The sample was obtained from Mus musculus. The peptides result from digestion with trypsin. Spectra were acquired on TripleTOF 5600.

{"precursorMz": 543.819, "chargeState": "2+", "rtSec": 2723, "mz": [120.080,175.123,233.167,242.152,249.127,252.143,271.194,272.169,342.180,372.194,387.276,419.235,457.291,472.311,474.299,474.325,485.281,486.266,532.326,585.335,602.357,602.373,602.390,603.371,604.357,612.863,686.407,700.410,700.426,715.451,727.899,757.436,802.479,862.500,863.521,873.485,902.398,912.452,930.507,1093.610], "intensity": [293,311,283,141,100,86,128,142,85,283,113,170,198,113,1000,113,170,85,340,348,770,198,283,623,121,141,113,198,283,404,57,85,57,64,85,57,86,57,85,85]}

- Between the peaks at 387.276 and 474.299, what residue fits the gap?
  Gap of 87.023 observed, consistent with residue mass 87.032 for serine (S).

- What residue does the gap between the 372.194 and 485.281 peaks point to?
  Gap: 113.087 | Match: leucine or isoleucine (L/I) | Residue mass: 113.084

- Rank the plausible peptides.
  [-17.0265]-QIFIQSVIR
Probability: 99%

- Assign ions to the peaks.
  120.080	imm. F
175.123	y1
242.152	int(IQ)
372.194	b3
387.276	y3
474.299	y4
485.281	b4
585.335	y5-NH3
602.357	y5
715.451	y6
862.500	y7

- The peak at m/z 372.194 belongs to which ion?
  At m/z 372.194: b3, corresponding to the first 3 residues (QIF), charge 1+.

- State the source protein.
  Chitinase-like protein 3 (Chil3, O35744), residues 117 to 125.